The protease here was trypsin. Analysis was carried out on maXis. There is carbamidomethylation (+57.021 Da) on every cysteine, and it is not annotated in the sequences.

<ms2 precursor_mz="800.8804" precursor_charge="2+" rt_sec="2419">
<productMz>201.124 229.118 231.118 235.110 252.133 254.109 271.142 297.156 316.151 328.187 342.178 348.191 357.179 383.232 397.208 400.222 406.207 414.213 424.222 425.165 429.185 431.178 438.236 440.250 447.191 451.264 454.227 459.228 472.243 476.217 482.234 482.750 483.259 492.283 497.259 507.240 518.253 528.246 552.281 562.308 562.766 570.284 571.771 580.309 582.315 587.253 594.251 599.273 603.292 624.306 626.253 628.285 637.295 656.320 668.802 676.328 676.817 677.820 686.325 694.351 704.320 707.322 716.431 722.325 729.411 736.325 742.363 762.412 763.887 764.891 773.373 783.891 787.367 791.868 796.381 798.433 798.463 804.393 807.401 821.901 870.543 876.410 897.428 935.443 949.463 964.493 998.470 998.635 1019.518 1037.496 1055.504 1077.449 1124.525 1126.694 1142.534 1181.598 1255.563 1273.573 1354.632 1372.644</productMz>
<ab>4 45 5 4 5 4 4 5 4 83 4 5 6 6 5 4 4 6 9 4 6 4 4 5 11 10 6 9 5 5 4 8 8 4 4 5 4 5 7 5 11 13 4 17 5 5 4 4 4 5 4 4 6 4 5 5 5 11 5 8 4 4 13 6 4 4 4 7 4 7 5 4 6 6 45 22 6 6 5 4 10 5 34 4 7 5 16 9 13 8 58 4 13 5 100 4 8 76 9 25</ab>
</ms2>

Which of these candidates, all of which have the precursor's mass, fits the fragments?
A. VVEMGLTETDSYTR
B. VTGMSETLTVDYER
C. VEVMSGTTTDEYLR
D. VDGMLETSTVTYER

C; VEVMSGTTTDEYLR.

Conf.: 99%
Ions assigned:
201.124  a2
229.118  b2
231.118  int. VM
328.187  b3
447.191  int. EVMS
451.264  y3
459.228  b4
528.246  y9 2+
562.308  y4-H2O
562.766  y10-H2O 2+
571.771  y10 2+
580.309  y4
603.292  b6
628.285  y11-H2O 2+
637.295  y11 2+
676.328  a7
677.820  y12-H2O 2+
686.325  b7-H2O
704.320  b7
787.367  b8-H2O
791.868  parent-H2O 2+
796.381  y6
897.428  y7
998.470  y8
1037.496  y9-H2O
1055.504  y9
1124.525  y10-H2O
1142.534  y10
1255.563  y11-H2O
1273.573  y11
1354.632  y12-H2O
1372.644  y12